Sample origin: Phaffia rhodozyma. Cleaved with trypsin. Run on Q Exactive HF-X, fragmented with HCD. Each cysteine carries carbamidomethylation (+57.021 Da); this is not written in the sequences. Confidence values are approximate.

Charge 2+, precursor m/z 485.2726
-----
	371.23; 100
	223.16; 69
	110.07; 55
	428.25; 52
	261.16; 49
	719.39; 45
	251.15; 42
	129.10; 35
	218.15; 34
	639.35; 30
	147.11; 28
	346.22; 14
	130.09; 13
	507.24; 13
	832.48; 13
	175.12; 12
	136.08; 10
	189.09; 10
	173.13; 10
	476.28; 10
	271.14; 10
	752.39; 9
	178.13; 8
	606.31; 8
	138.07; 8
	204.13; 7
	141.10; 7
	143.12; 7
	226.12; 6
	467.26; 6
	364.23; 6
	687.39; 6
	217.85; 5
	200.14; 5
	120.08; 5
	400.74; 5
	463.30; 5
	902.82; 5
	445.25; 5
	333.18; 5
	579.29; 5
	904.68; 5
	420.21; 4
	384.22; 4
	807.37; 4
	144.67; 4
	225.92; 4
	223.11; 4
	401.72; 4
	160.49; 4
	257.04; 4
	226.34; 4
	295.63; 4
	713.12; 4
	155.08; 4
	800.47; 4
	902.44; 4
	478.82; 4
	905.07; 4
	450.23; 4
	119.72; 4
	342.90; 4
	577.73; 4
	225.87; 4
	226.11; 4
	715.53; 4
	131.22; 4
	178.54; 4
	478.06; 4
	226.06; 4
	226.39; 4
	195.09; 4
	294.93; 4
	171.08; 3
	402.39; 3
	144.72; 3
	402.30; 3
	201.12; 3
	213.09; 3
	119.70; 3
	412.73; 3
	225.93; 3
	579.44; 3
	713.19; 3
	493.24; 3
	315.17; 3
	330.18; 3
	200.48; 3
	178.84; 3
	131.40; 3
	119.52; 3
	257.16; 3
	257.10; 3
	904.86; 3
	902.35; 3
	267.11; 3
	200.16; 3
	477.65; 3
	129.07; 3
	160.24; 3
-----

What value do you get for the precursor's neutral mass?
Computed: 968.531 Da. Method: (m/z − 1.00728) × 2.

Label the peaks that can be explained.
[(147.11, "y1 +K"), (218.15, "y2 +A"), (333.18, "y3 +D"), (420.21, "y4 +S"), (507.24, "y5 +S"), (606.31, "y6 +V"), (719.39, "y7 +L"), (832.48, "y8 +I"), (251.15, "b2 +HI"), (364.23, "b3 +L"), (463.30, "b4 +V"), (752.39, "b7 +SSD"), (129.10, "y1-H2O"), (130.09, "y1-NH3"), (200.14, "y2-H2O"), (201.12, "y2-NH3"), (315.17, "y3-H2O"), (346.22, "b3-H2O"), (223.16, "a2"), (110.07, "imm(H)")]

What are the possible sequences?
HILVSSDAK (very strong, 99%)

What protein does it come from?
WD40/YVTN repeat-like-containing domain (A0A0F7SMG3), residues 212 to 220.